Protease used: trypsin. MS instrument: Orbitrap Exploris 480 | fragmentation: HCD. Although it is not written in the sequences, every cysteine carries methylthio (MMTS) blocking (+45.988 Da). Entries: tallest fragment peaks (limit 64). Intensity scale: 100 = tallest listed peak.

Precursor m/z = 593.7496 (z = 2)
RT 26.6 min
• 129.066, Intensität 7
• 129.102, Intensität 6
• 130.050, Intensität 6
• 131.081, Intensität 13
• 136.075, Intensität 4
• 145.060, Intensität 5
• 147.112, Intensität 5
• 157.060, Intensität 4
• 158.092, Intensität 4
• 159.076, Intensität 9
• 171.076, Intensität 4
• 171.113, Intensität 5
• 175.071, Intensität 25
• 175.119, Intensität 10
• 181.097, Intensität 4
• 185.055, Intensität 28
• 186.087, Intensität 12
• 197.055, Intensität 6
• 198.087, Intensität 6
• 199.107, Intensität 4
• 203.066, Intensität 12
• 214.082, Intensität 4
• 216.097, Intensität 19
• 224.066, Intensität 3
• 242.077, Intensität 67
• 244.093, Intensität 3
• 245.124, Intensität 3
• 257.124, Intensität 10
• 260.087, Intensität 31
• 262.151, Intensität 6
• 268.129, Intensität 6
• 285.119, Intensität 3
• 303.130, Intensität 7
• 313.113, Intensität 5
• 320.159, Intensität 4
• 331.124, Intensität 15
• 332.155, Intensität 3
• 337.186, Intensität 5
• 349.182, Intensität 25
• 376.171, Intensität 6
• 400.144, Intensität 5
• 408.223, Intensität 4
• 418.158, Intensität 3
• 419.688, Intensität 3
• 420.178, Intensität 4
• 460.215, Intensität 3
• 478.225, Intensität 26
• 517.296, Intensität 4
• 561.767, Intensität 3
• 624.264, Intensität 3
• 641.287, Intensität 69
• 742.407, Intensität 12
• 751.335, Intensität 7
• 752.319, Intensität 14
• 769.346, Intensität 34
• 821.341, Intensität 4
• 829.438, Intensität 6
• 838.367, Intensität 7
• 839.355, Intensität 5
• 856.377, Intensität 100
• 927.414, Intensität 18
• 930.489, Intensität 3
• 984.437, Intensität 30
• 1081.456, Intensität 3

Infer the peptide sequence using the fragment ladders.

Charge 2+ and m/z 593.7496 put the neutral mass of the precursor at 1185.485 Da.

y ladder (C-terminus first), start = water + proton (19.018):
y1 175.119: +156.101 = R
y2 262.151: +87.032 = S
y3 349.182: +87.031 = S
y4 478.225: +129.043 = E
y5 641.287: +163.062 = Y
y6 769.346: +128.059 = Q
y7 856.377: +87.031 = S
y8 927.414: +71.037 = A
y9 984.437: +57.023 = G
Remainder from the last y ion to MH+: 202.05 = a gap that may be D + S (this step gives no order)

From a start of one proton (1.007), the b ions read from the N-terminal end:
b2 203.066: +202.059 = a gap that may be A + M, or D + S (this step gives no order)
b3 260.087: +57.021 = G
b4 331.124: +71.037 = A
b5 418.158: +87.034 = S

The steps fix <gap 202.059>GASQYESSR, where a mass stands for residues that they leave open.

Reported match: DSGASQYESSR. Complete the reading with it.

202.059 = DS (calculated 202.059)
Its calculated mass is 1185.490 Da, and the precursor gives 1185.485.

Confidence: confident, 99%
Peak labels: 175.119 y1, 262.151 y2, 349.182 y3, 478.225 y4, 641.287 y5, 769.346 y6, 856.377 y7, 927.414 y8, 984.437 y9, 203.066 b2, 260.087 b3, 331.124 b4, 418.158 b5, 158.092 y1-NH3, 245.124 y2-NH3, 332.155 y3-NH3, 460.215 y4-H2O, 624.264 y5-NH3, 751.335 y6-H2O, 752.319 y6-NH3, 376.171 y6-H2O++, 838.367 y7-H2O, 839.355 y7-NH3, 419.688 y7-H2O++, 420.178 y7-NH3++, 185.055 b2-H2O, 242.077 b3-H2O, 313.113 b4-H2O, 400.144 b5-H2O, 175.071 a2, 303.130 a4, 129.066 int(GA), 145.060 int(SG), 198.087 int(SQ-H2O), 216.097 int(SQ), 136.075 imm Y
Probable second peptide in the scan: SAPTSPGAPTATK [z=2] - 147.112 y1, 159.076 b2, 517.296 y5, 742.407 y8, 829.438 y9, 930.489 y10